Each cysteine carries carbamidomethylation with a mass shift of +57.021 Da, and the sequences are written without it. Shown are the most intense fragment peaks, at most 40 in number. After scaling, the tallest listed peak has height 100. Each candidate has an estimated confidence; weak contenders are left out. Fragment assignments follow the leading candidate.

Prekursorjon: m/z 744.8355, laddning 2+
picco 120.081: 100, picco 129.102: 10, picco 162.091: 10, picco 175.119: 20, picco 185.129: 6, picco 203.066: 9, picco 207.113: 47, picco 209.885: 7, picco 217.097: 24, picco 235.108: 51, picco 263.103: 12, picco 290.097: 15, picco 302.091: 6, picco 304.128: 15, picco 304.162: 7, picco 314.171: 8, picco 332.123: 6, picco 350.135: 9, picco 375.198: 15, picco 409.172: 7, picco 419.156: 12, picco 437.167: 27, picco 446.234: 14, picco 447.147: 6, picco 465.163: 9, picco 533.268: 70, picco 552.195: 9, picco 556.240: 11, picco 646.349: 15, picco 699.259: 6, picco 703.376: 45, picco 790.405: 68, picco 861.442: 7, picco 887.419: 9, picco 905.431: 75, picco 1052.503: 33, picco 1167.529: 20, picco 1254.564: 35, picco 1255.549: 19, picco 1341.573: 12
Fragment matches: imm F (120.081) | y1 (175.119) | internal SD (203.066) | a2 (207.113) | b2-H2O (217.097) | b2 (235.108) | internal DF (263.103) | internal SSD (290.097) | b3-H2O (304.128) | y2 (304.162) | internal SDF-H2O (332.123) | internal SDF (350.135) | y3 (375.198) | a4 (409.172) | b4-H2O (419.156) | b4 (437.167) | y4 (446.234) | internal SDFD (465.163) | y5 (533.268) | y6 (646.349) | b6 (699.259) | y7 (703.376) | y8 (790.405) | y9-H2O (887.419) | y9 (905.431) | y10 (1052.503) | y11 (1167.529) | y12 (1254.564)
Assignment: FSSDFDSGISAAER
Estimated confidence: very strong
Error: +2.4 ppm
Measured neutral mass: 1487.656 Da

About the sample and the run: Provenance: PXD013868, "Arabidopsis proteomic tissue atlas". Species: Arabidopsis thaliana. Conditions of this sample: strain: Columbia-0; genotype: wild type. Peptides were generated by digestion with trypsin. Acquisition details: instrument Q Exactive HF, fragmentation HCD.